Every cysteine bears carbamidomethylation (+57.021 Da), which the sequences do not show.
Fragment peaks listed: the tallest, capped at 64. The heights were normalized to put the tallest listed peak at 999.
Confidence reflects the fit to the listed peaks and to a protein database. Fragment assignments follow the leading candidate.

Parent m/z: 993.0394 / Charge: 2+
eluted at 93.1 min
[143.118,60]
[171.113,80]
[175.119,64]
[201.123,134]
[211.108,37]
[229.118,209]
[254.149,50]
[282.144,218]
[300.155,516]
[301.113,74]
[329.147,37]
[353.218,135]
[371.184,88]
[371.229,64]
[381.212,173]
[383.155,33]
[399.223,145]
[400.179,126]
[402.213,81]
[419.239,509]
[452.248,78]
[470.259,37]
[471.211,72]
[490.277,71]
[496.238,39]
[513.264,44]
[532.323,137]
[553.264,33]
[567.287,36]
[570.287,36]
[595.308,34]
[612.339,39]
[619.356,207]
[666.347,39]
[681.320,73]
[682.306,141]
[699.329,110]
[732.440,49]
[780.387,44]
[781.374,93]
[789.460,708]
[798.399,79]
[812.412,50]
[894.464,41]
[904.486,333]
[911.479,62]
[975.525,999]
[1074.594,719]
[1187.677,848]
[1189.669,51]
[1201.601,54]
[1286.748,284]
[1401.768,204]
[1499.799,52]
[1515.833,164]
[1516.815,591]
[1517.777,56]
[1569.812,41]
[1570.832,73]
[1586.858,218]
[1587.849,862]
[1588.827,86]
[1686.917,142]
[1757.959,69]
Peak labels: 143.118 -> int(VA-CO), 171.113 -> int(VA), 175.119 -> y1, 201.123 -> a2, 211.108 -> b2-H2O, 229.118 -> b2, 282.144 -> b3-H2O, 300.155 -> b3, 301.113 -> int(AND), 329.147 -> int(NDV), 371.229 -> a4, 381.212 -> b4-H2O, 399.223 -> b4, 400.179 -> int(VAND), 402.213 -> y3-NH3, 419.239 -> y3, 452.248 -> b5-H2O, 470.259 -> b5, 532.323 -> y4, 619.356 -> y5, 681.320 -> b7-H2O, 682.306 -> b7-NH3, 699.329 -> b7, 732.440 -> y6, 780.387 -> b8-H2O, 781.374 -> b8-NH3, 789.460 -> y7, 798.399 -> b8, 894.464 -> b9-NH3, 904.486 -> y8, 911.479 -> b9, 975.525 -> y9, 1074.594 -> y10, 1187.677 -> y11, 1286.748 -> y12, 1401.768 -> y13, 1569.812 -> y15-NH3, 1586.858 -> y15
Possible sequences:
1. EVAVANDVLVADGLSLPFR [confident, 99%]
Modifications: none | Molecular formula: C89H145N23O28 | Theoretical neutral mass: 1984.0629 Da | Precursor error: +0.7 ppm | Share of listed intensity explained: 73% | Bond coverage: 16 of 18 | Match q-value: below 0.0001 | Protein match: Uncharacterized protein (SMACR_02412, A0A8S8ZGS2) | Protein positions: 190-208 | Protein's organism: Sordaria macrospora | Neutral mass: 1984.064 Da | Order not shown by the fragments: E1-V2, P17-F18

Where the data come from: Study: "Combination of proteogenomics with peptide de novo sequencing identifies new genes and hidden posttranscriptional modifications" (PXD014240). The sample originates from Sordaria macrospora. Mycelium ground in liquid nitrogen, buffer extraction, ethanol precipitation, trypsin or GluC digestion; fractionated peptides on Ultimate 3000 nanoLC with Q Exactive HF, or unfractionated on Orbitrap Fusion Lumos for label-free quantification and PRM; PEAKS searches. Experimental condition: strain: R19027 (wild type); genotype: wild type; genome: PRJNA391581; material: mycelium; time: 7 days; medium: BMM liquid medium; method: trypsin digestion, pH 8. Digestion: trypsin.